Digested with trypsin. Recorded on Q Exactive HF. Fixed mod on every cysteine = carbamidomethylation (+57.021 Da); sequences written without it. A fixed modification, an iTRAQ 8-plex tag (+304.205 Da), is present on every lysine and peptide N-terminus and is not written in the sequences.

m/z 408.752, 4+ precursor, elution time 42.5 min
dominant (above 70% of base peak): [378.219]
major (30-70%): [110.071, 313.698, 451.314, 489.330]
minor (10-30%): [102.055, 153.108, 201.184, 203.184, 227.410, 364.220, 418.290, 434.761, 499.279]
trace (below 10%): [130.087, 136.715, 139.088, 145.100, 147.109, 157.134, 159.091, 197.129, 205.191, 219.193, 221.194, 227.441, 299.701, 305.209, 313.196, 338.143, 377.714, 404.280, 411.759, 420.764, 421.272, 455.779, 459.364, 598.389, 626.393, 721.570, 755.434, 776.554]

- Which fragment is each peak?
  451.314: y1, 418.290: b1, 489.330: b2, 626.393: b3, 313.698: b3++, 755.434: b4, 378.219: b4++, 434.761: b5++, 499.279: b6++, 598.389: a3, 338.143: int AHE, 102.055: immonium E, 110.071: immonium H, 305.209: whole tag

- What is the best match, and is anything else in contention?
  LAHEIEALK
Posterior probability: 0.99

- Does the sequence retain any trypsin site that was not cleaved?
  No.